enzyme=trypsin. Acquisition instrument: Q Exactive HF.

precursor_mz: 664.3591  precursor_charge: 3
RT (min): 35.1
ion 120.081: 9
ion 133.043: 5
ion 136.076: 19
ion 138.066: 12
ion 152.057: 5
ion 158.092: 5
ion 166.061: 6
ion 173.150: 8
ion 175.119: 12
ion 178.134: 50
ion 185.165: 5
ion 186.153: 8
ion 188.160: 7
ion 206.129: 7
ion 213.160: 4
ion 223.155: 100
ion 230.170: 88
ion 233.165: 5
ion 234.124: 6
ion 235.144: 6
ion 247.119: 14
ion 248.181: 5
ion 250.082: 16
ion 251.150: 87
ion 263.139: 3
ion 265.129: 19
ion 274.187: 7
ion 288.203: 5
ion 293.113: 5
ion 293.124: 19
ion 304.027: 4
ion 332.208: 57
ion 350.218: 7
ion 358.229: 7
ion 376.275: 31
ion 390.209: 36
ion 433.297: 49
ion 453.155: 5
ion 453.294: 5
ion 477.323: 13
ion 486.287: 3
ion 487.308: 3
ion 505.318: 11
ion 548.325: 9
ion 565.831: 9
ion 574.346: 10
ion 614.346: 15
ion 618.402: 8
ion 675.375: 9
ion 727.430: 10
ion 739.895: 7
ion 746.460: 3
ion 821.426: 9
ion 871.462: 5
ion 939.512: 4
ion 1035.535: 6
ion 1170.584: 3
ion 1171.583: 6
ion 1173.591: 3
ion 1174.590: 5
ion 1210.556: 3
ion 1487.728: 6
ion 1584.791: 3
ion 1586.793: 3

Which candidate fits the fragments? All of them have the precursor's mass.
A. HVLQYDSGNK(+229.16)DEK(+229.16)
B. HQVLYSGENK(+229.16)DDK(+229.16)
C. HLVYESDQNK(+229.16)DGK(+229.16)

(C)

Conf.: firm, 99%
Peak assignments: 376.275 y1+ | 433.297 y2+ | 548.325 y3+ | 453.294 y4++ | 574.346 y6++ | 675.375 y8++ | 739.895 y9++ | 821.426 y10++ | 251.150 b2+ | 350.218 b3+ | 565.831 y6-NH3++ | 332.208 b3-H2O+ | 223.155 a2+ | 185.165 int LV-CO | 213.160 int LV | 235.144 int VY-CO | 263.139 int VY | 293.113 int YE | 136.076 imm Y | 230.170 whole tag